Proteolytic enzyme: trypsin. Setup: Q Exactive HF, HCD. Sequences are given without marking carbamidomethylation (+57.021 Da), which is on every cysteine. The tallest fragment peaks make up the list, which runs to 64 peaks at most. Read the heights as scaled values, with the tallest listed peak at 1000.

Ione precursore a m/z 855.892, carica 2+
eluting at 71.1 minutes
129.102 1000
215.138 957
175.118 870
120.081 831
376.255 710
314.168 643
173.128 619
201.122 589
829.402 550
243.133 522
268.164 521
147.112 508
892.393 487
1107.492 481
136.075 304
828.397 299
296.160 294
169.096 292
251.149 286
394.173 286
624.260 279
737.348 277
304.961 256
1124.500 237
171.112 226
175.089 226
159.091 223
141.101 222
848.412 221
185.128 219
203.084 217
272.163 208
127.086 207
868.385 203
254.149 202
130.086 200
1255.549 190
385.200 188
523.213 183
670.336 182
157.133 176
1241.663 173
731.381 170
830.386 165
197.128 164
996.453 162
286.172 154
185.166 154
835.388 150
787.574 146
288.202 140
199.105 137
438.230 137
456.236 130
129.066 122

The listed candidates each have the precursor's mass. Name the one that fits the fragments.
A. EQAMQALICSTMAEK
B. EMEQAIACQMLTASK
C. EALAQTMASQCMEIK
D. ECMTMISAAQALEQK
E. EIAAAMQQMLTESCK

(E)

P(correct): 0.99
Peak labels: y1 (147.112) | y3 (394.173) | y4 (523.213) | y5 (624.260) | y6 (737.348) | y7 (868.385) | y8 (996.453) | y9 (1124.500) | y10 (1255.549) | b2 (243.133) | b3 (314.168) | b4 (385.200) | b5 (456.236) | y1-H2O (129.102) | y1-NH3 (130.086) | b3-H2O (296.160) | b5-H2O (438.230) | a2 (215.138) | a3 (286.172)